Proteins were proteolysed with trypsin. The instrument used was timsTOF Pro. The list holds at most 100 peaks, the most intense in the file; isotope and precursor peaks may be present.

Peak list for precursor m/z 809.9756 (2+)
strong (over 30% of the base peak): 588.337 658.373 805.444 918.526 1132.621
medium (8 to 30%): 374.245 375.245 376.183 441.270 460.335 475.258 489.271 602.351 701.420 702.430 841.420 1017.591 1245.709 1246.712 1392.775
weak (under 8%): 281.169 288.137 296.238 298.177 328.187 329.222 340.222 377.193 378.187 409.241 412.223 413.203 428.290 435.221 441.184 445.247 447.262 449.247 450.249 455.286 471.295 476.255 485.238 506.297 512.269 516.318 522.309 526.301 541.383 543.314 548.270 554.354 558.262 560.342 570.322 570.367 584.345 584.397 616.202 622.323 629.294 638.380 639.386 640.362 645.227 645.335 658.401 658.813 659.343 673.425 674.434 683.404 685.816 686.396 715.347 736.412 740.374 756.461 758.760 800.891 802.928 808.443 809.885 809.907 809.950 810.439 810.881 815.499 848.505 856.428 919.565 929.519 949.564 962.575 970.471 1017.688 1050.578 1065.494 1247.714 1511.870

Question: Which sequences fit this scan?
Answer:
1) ILFLDVLFPLSVDK 0.99

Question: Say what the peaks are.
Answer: 658.373: y(6), 805.444: y(7) +F, 918.526: y(8) +L, 1017.591: y(9) +V, 1132.621: y(10) +D, 1245.709: y(11) +L, 1392.775: y(12) +F, 374.245: b(3) +ILF, 602.351: b(5) +LD, 701.420: b(6) +V, 543.314: y(5)-H2O, 640.362: y(6)-H2O, 584.345: b(5)-H2O, 683.404: b(6)-H2O, 673.425: a(6), 298.177: int PLS, 328.187: int LDV, 376.183: int FLD, 441.270: int LDVL, 471.295: int LFPL, 489.271: int LFLD, 512.269: int PLSVD, 1246.712: y(11) 13C, 1247.714: y(11) 13C2

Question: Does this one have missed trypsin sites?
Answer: No site was missed.

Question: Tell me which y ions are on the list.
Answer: y6, y7, y8, y9, y10, y11 and y12.

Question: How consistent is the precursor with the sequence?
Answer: Against the calculated m/z of 809.9764, the error is -0.9 ppm.